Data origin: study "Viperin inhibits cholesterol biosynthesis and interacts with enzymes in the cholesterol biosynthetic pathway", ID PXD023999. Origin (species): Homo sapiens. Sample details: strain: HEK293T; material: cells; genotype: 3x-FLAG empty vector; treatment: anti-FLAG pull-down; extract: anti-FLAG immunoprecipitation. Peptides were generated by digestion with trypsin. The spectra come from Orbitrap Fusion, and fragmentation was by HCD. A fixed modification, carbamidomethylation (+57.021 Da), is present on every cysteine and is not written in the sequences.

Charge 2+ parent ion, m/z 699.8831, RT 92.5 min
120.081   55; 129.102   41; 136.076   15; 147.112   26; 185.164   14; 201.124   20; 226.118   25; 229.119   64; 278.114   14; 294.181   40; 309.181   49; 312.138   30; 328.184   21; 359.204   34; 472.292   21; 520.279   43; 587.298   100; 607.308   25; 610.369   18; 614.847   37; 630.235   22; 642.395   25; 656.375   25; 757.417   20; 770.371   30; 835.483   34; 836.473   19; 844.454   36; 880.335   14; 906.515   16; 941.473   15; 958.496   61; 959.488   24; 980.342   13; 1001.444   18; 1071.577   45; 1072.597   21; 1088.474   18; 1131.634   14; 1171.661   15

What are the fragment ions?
{"y3": 359.204, "y4": 472.292, "y6": 642.395, "y7": 757.417, "y8": 844.454, "y9": 958.496, "y10": 1071.577, "b2": 229.119, "b3": 328.184, "y9-NH3": 941.473, "a2": 201.124}

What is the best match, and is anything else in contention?
1. VEVLNSDAVLPSR [99%]

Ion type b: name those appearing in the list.
b2 and b3.

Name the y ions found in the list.
y3, y4, y6, y7, y8, y9 and y10.

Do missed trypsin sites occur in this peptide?
No, none.

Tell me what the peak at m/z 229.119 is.
Identity of m/z 229.119: b2 - the first 2 residues (VE), charge 1+.